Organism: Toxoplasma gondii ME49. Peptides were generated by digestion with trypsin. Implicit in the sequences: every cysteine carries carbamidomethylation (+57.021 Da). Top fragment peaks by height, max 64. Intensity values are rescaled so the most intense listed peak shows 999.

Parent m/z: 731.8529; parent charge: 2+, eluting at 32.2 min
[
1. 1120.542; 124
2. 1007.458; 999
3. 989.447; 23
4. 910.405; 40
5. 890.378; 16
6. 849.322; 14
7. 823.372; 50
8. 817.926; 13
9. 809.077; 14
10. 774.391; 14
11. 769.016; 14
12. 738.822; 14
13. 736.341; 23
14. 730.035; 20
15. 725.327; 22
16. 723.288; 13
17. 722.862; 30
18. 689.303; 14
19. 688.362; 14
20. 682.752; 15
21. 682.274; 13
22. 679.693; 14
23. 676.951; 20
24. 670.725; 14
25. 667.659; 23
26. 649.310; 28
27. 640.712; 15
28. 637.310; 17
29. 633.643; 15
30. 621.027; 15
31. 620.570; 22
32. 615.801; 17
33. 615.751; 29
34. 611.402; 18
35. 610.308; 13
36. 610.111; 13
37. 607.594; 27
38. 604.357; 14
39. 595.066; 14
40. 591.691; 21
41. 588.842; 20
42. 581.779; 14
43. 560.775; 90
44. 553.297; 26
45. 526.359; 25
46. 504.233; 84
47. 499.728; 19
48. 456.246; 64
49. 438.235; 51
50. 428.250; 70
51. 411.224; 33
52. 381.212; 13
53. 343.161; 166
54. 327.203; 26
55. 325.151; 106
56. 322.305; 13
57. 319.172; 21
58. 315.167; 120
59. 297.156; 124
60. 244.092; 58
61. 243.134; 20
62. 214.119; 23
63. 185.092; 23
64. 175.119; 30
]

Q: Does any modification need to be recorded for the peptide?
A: Negative.

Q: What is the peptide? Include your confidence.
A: EGGVLPSSSGCLSGR
Confidence in the match: 0.99

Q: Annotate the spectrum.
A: {"y1": 175.12, "y3": 319.17, "y6": 649.31, "y7": 736.34, "y8": 823.37, "y9": 910.41, "y10": 1007.46, "y10^2": 504.23, "y11": 1120.54, "y11^2": 560.78, "y12^2": 610.31, "b3": 244.09, "b4": 343.16, "b5": 456.25, "b6": 553.30, "y10-18": 989.45, "b4-18": 325.15, "b5-18": 438.24, "a4": 315.17, "a5": 428.25, "int(PS)": 185.09, "int(GGV)": 214.12, "int(GGVL)": 327.20}

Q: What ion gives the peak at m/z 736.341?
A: For m/z 736.341, the assignment is y7: the last 7 residues (SGCLSGR), charge 1+.

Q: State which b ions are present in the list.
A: b3, b4, b5 and b6.

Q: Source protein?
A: Uncharacterized protein (TGME49_245560, S8G005), residues 980 to 994.